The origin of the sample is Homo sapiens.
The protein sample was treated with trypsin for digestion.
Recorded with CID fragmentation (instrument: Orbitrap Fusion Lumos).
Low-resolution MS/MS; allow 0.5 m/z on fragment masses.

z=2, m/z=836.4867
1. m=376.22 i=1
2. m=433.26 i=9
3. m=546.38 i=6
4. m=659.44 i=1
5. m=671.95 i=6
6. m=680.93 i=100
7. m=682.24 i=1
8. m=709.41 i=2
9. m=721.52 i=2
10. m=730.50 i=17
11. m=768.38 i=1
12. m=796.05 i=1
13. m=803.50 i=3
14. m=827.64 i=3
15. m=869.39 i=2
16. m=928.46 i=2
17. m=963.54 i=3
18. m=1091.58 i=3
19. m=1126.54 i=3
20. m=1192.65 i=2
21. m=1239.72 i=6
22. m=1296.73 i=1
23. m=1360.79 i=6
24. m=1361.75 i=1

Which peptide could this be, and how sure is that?
LVVPATQC[Carbamidomethyl]GSLIGK[TMT6plex]
Confidence: near certain, 99%

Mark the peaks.
y1 = 376.22, y2 = 433.26, y3 = 546.38, y4 = 659.44, y11-H2O²⁺ = 671.95, y11²⁺ = 680.93, b7 = 709.41, y12²⁺ = 730.50, y6 = 803.50, p-H2O²⁺ = 827.64, b8 = 869.39, y7 = 963.54, y8 = 1091.58, b11 = 1126.54, b12 = 1239.72, b13 = 1296.73, y11 = 1360.79, y11 isotope = 1361.75

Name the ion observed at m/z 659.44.
m/z 659.44 is assigned as y4, that is, the last 4 residues (LIGK), charge 1+.

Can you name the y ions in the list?
y1, y2, y3, y4, y6, y7, y8, y11 and y12.

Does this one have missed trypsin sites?
Zero missed sites.

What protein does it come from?
Poly(rC)-binding protein 1 (PCBP1, Q15365), residues 102 to 115.